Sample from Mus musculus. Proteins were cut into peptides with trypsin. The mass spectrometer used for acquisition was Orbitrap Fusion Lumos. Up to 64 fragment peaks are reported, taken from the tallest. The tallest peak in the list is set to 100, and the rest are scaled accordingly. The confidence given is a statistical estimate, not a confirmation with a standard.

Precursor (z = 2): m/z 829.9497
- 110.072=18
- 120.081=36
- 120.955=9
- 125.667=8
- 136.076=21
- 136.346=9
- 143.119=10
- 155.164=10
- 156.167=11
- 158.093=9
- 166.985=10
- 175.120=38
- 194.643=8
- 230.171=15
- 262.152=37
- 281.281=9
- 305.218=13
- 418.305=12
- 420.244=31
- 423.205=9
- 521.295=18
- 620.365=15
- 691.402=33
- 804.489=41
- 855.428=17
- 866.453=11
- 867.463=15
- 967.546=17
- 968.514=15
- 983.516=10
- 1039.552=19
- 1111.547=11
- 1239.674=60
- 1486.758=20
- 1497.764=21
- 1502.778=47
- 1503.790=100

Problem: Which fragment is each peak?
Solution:
136.076 imm. Y
158.093 y1-17
175.120 y1
262.152 y2
305.218 tag ion
420.244 b1
521.295 b2
620.365 b3
691.402 b4
804.489 b5
855.428 y7
967.546 b6
968.514 y8
1039.552 y9
1239.674 y11

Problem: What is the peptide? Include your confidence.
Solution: [TMTpro]-DTVAIYLTSESR (prob. 0.99)

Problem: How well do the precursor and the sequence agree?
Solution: The error is +0.1 ppm relative to the theoretical m/z of 829.9497.

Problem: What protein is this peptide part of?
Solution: Exocyst complex component 2 (Exoc2, Q9D4H1), residues 863 to 874.